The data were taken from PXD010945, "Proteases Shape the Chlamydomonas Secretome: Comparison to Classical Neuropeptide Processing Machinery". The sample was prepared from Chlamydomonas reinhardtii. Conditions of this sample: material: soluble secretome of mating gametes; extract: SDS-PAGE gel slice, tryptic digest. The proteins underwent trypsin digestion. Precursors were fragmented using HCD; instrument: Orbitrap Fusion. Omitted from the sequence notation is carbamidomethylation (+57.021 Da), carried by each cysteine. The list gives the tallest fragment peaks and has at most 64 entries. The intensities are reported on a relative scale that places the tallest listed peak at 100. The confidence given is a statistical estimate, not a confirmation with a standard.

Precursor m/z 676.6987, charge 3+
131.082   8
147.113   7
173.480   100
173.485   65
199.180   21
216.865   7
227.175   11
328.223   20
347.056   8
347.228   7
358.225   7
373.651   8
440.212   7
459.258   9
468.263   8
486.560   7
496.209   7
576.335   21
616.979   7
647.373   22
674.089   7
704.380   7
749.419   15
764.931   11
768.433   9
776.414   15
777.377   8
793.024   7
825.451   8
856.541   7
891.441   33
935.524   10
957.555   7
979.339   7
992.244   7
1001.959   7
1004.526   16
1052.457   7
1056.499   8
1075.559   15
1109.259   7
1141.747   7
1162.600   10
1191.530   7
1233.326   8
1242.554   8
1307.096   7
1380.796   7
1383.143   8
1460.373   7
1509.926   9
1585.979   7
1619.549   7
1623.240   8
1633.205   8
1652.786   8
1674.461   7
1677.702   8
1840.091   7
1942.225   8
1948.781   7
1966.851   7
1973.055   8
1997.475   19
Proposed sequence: LLTPAEAAVSALDEATGASLK
Confidence: 99%
Intensity explained: 30% | Backbone bonds with an ion: 11 of 20 | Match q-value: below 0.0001 | Organism: Chlamydomonas reinhardtii | Observed mass: 2027.074 Da | Residues whose order the peaks leave open: P4-V9, T16-A18, S19-L20
Peaks accounted for:
y1	147.113
a2	199.180
b2	227.175
b3	328.223
y3	347.228
PAEAA internal	440.212
y6	576.335
y7	647.373
b8-H2O	749.419
y8	776.414
y9	891.441
b10-H2O	935.524
y10	1004.526
y11	1075.559
y12	1162.600